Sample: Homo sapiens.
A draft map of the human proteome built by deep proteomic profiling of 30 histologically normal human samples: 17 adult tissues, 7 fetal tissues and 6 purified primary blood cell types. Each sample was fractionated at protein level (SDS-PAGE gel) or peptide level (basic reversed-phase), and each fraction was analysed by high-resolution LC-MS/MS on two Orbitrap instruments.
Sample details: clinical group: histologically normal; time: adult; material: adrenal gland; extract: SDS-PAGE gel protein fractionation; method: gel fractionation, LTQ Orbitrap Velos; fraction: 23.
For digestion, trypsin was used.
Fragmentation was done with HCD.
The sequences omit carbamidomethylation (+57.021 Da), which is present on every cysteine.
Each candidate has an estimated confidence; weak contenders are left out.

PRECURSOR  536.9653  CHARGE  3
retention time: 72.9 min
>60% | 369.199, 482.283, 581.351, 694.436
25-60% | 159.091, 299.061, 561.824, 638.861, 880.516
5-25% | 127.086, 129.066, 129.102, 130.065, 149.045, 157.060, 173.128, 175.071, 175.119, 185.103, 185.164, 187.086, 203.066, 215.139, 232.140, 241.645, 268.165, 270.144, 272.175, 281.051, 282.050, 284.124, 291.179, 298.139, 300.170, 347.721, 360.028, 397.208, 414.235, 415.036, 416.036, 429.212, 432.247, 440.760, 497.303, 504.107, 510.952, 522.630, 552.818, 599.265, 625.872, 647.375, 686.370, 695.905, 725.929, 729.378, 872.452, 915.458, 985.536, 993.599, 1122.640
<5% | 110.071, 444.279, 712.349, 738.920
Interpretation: [Carbamyl]-N[Deamidated]SLKELWLVIHGR (high)
PTMs: carbamylation on the N-terminus and deamidation on N1
Elemental formula: C73H117N21O20
Calculated mass: 1607.8784 Da
Precursor error: -2.7 ppm
Share of listed intensity explained: 63%
Cleavages seen: 11 of 12
Taxon: Homo sapiens
Neutral mass: 1607.874 Da
Order taken from the database: S2-L3
Fragment assignments:
ion	m/z
Imm-H	110.07
Imm-W	159.09
y1+	175.12
y3++	185.10
y2+	232.14
y4++	241.65
int. LW-CO	272.18
y5++	291.18
int. LW	300.17
y6++	347.72
y3+	369.20
int. ELW	429.21
y7-NH3++	432.25
y7++	440.76
y4+	482.28
y8++	497.30
y9-H2O++	552.82
y9++	561.82
y5+	581.35
b5-NH3+	599.27
y10++	625.87
y6+	694.44
b6-NH3+	712.35
y12++	725.93
b6+	729.38
y7+	880.52
b7+	915.46
y8+	993.60
y9+	1122.64